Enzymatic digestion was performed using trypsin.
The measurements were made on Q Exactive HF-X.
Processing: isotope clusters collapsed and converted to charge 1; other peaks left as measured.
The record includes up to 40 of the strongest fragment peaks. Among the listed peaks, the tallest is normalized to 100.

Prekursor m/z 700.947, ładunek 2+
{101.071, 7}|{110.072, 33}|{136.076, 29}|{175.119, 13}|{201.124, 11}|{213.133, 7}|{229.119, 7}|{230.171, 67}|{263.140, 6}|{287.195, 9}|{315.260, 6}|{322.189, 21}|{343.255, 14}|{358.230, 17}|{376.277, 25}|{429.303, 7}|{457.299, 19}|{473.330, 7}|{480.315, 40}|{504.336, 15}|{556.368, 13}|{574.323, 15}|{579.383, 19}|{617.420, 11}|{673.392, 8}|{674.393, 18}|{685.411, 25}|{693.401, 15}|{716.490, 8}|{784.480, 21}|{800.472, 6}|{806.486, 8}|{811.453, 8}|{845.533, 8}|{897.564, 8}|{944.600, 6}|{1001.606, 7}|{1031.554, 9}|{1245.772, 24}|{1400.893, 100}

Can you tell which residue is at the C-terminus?
Lysine [K].

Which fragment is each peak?
376.277 (y1 +K(+229.16)), 504.336 (y2 +Q), 617.420 (y3 +I), 716.490 (y4 +V), 845.533 (y5 +E), 944.600 (y6 +V), 287.195 (b1 +(+229.16)-G), 358.230 (b2 +A), 457.299 (b3 +V), 556.368 (b4 +V), 685.411 (b5 +E), 784.480 (b6 +V), 897.564 (b7 +I), 429.303 (a3), 1400.893 (precursor), 101.071 (Q immonium), 230.171 (tag ion)

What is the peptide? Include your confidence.
1) (+229.16)-GAVVEVIQK(+229.16) - firm

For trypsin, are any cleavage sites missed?
No site was missed.